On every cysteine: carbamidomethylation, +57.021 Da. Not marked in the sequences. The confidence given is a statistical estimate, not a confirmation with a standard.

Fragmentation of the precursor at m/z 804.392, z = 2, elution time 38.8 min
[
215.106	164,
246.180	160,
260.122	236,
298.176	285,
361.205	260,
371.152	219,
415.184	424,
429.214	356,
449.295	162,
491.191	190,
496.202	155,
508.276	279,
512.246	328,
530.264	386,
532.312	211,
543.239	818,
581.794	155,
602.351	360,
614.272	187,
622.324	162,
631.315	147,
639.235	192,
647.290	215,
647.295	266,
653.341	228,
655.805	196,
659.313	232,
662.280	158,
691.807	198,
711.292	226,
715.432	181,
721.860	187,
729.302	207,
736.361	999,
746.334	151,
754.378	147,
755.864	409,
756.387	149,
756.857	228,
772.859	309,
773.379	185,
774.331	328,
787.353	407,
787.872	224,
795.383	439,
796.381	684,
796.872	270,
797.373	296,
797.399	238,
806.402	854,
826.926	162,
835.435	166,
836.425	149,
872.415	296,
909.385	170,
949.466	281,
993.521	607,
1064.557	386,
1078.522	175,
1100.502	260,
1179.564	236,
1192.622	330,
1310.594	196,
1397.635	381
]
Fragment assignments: 246.180: y2 +VK, 361.205: y3 +D, 508.276: y4 +F, 622.324: y5 +N, 736.361: y6 +N, 835.435: y7 +V, 949.466: y8 +N, 1078.522: y9 +E, 1179.564: y10 +T, 1310.594: y11 +M, 655.805: y11(2+), 1397.635: y12 +S, 755.864: y13(2+) +L, 298.176: b3 +PLS, 429.214: b4 +M, 530.264: b5 +T, 659.313: b6 +E, 872.415: b8 +NV, 1100.502: b10 +NN, 647.295: y11-NH3(2+), 512.246: b5-H2O, 631.315: a6, 795.383: prec-H2O(2+), 491.191: internal-NNFD
Top hit: PLSMTENVNNFDVK - 0.99
Elemental formula: C69H110N18O24S
Calculated mass: 1606.7661 Da
Matched intensity: 39%
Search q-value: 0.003
Measured neutral mass: 1606.769 Da
Peptide ends: one end was not made by the enzyme
Residues whose order the peaks leave open: V13-K14

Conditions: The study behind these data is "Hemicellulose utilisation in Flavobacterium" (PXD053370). Derived from Flavobacterium sp. F52. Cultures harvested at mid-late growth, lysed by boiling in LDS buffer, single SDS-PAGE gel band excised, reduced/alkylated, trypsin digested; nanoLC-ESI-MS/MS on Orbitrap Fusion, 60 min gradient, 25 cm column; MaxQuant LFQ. Protein digestion was performed with trypsin. Spectrometer: Orbitrap Fusion.